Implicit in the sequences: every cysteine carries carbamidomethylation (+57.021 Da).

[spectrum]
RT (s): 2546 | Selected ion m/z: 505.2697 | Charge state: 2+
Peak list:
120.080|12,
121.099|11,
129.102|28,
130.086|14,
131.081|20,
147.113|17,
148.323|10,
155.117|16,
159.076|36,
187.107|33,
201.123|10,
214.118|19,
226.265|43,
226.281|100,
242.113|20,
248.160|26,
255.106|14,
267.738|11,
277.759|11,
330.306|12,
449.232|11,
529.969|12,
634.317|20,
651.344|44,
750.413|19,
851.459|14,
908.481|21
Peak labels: 651.344 y5 | 159.076 b2 | 129.102 y1-H2O | 248.160 y2 | 908.481 y8 | 634.317 y5-NH3 | 131.081 a2 | 242.113 b3-H2O | 214.118 NV internal | 750.413 y6 | 147.113 y1 | 130.086 y1-NH3 | 851.459 y7 | 201.123 TV internal
Best hit: TGTVW[Trp->Kynurenin]NVTK (very likely, 85%)
Modified residues: oxidation to kynurenine on W5
Molecular formula: C44H72N12O15
Monoisotopic mass: 1008.5240 Da
Mass error: +0.8 ppm
Matched intensity: 51%
Backbone bonds with an ion: 6 of 8
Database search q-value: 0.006
Organism: Chlamydomonas reinhardtii
Precursor neutral mass: 1008.525 Da

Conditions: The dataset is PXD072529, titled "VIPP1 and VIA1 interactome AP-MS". The study's record names Synechocystis sp. PCC 6803 and Chlamydomonas reinhardtii. Recorded for this sample: extract: co-immunoprecipitation eluate, in-gel trypsin digest. Protease: trypsin. Tandem mass spectra were obtained by HCD.